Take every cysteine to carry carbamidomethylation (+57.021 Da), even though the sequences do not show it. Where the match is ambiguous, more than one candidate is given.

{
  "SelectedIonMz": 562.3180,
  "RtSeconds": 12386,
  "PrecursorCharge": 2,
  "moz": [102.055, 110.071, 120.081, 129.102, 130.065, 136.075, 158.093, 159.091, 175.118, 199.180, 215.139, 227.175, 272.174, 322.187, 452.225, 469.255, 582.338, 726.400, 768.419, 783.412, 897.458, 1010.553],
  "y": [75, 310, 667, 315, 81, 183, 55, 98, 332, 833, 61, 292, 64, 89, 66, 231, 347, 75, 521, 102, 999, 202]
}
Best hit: LLEWLFFR (very strong, 99%)
Chemical formula: C58H82N12O11; Explained intensity: 80%; Backbone bonds with an ion: 7 of 7; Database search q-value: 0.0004; Neutral mass: 1122.621 Da
Labelled peaks:
- y1+, 175.12
- y2+, 322.19
- y3+, 469.26
- y4+, 582.34
- y5+, 768.42
- y6+, 897.46
- y7+, 1010.55
- b2+, 227.18
- y1-NH3+, 158.09
- y3-NH3+, 452.23
- a2+, 199.18
- imm E, 102.06
- imm F, 120.08
- imm W, 159.09

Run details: Protein digestion was performed with trypsin. The instrument was Q Exactive.